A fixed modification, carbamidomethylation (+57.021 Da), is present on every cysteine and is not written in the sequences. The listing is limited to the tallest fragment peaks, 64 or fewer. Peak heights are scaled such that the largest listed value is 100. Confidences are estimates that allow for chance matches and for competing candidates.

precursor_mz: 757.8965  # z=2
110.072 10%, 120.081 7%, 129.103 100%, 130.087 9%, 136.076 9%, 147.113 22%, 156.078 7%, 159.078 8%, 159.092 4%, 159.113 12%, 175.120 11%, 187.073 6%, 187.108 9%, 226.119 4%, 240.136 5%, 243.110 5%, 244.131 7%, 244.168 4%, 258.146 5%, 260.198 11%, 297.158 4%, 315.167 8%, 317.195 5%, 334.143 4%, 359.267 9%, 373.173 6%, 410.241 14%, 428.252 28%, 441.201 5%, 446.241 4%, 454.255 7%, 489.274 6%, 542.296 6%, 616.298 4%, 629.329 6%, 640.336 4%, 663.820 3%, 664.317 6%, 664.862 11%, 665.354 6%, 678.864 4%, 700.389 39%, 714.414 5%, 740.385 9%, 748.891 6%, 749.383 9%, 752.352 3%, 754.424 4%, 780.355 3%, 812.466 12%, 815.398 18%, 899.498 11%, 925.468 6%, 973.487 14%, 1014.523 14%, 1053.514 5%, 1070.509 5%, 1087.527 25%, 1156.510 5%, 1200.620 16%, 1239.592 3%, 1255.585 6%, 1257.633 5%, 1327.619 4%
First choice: SAVDKDSPAEIGGLR, probability 95%
Modifications: none
Precursor error: +3.2 ppm
Share of listed intensity explained: 16%
Protein match: PDZ domain-containing protein (NEMVEDRAFT_v1g29735, A7S1S4)
Observed mass: 1513.778 Da
Peptide ends: one end was not made by the enzyme
Order taken from the database: S1-A2, P8-L14
Fragment matches: y1 (175.120); y8 (812.466); y9 (899.498); y10 (1014.523); y12++ (629.329); y13++ (678.864); b2 (159.078); b3 (258.146); b4 (373.173); b6 (616.298); b3-H2O (240.136); precursor-H2O++ (748.891); precursor-NH3++ (749.383)

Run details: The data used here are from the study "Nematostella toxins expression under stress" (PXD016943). In terms of species, the sample is from Nematostella vectensis. Sample conditions: material: whole polyps (3 females pooled); strain: North Carolina population; treatment: control (20 °C, normal conditions). Enzymatic digestion was performed using trypsin. These are HCD spectra acquired on Q Exactive.